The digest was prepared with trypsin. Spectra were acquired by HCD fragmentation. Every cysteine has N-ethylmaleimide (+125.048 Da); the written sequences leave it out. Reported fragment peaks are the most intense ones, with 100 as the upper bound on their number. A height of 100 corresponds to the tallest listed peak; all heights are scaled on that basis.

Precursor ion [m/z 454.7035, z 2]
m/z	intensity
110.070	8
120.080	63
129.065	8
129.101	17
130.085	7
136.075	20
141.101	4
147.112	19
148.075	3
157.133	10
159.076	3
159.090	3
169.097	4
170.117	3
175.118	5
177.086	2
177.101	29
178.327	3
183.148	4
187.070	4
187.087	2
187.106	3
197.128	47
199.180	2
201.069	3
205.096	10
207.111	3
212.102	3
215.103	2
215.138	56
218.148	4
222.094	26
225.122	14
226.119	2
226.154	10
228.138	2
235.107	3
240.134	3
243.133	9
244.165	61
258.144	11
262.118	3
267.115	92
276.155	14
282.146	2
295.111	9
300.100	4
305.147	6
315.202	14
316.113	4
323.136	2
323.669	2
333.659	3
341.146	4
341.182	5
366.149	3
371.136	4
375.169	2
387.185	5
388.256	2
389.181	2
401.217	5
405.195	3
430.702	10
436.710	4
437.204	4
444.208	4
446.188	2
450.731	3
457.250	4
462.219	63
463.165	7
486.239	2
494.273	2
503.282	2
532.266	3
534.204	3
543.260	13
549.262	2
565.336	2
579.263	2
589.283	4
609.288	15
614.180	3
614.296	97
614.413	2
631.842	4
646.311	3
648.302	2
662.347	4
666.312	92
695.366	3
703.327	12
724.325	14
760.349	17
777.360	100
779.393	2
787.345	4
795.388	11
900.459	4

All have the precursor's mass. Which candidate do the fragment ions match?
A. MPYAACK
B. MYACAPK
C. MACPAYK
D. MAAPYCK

Answer: B (MYACAPK). Looking at matched b and y ions, we get 4 for A, 9 for B, 3 for C and 4 for D.

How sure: 99%
Annotation: y1-H2O = 129.101; y1-NH3 = 130.085; imm. Y = 136.075; y1 = 147.112; y2-H2O = 226.154; y2 = 244.165; a2 = 267.115; b2 = 295.111; y3 = 315.202; b3 = 366.149; internal ACA = 371.136; y6^2 = 389.181; parent-NH3^2 = 446.188; internal YAC = 463.165; internal YACA = 534.204; y4 = 543.260; y5 = 614.296; y6 = 777.360